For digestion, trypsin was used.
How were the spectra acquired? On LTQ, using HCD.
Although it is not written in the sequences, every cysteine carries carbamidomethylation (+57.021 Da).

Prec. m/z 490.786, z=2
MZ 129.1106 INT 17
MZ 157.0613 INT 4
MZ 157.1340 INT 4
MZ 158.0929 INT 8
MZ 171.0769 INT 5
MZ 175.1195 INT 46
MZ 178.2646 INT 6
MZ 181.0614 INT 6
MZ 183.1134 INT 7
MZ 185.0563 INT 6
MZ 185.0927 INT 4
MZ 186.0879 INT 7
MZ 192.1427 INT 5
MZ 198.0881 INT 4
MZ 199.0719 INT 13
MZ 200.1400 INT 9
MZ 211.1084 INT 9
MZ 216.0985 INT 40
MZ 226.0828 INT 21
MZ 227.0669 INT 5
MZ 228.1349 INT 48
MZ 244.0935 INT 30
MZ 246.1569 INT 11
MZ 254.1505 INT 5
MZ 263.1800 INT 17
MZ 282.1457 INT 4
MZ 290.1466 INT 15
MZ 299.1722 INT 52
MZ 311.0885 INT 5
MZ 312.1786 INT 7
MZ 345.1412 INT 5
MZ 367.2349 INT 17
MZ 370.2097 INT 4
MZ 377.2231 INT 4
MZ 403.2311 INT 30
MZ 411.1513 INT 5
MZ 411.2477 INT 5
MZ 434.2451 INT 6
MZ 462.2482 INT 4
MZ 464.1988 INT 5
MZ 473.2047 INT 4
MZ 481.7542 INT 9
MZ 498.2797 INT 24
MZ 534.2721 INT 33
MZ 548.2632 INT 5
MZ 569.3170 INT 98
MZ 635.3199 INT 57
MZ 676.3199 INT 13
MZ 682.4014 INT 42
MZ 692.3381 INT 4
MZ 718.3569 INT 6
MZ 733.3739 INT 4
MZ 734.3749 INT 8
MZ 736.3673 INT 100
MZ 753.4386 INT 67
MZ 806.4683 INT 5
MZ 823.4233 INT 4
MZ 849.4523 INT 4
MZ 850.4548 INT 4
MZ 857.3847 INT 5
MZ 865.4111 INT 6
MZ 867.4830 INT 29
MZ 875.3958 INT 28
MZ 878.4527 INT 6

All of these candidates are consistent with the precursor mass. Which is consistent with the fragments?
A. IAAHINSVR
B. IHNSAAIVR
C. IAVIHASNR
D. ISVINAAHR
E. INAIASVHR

E, which is INAIASVHR.

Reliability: 0.99
Explained peaks: 175.1195 is y1 | 312.1786 is y2 | 411.2477 is y3 | 498.2797 is y4 | 569.3170 is y5 | 682.4014 is y6 | 753.4386 is y7 | 377.2231 is y7^2 | 867.4830 is y8 | 434.2451 is y8^2 | 228.1349 is b2 | 299.1722 is b3 | 158.0929 is y1-NH3 | 850.4548 is y8-NH3 | 211.1084 is b2-NH3 | 282.1457 is b3-NH3 | 200.1400 is a2 | 186.0879 is int NA | 370.2097 is int NAIA
Likely also present: NETTMIDR (2+, m/z 490.23): 244.0935 is b2 | 290.1466 is y2 | 345.1412 is b3 | 403.2311 is y3 | 534.2721 is y4 | 635.3199 is y5 | 736.3673 is y6 | 865.4111 is y7